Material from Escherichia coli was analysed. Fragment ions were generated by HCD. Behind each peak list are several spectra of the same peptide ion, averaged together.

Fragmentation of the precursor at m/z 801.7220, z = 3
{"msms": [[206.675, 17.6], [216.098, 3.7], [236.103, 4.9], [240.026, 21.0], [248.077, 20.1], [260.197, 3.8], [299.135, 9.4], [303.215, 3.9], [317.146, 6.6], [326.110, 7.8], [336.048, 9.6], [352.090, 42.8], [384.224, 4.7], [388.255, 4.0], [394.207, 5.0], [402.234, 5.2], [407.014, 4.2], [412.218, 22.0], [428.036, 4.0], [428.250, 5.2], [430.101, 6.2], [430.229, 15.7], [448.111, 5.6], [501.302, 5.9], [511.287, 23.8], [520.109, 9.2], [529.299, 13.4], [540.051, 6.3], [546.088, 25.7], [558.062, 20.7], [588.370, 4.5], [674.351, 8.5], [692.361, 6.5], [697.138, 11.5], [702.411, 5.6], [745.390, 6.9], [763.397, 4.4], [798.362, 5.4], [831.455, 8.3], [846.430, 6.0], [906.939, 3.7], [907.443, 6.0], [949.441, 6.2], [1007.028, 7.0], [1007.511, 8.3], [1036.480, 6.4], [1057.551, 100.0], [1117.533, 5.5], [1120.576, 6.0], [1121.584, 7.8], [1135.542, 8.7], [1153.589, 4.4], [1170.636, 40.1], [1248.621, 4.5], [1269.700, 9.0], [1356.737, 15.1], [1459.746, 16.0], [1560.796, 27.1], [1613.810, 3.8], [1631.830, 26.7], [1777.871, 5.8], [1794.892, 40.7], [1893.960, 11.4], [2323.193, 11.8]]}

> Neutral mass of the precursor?
A neutral mass of 2402.144 Da follows from (m/z − 1.00728) × 3.

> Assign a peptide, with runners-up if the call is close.
TGGTLVYAT[Phospho]CSVLPEENSLQIK 0.95

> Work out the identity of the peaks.
y9 1057.551, y10 1170.636, b6-H2O 511.287, b5-H2O 412.218, y13 1459.746, b5 430.229, y12 1356.737, b6 529.299, b4-H2O 299.135, y11 1269.700, b12-H3PO4 1135.542, b7-H2O 674.351, y7 831.455, b8-H2O 745.390, b4 317.146, b7 692.361, b11-H3PO4 1036.480, b10-H3PO4 949.441, b9-H3PO4 846.430, a6 501.302, y6 702.411, a5 402.234, b13-H3PO4 1248.621, y5 588.370, b8 763.397, y3 388.255, y2 260.197, y15-H3PO4 1613.810, b3 216.098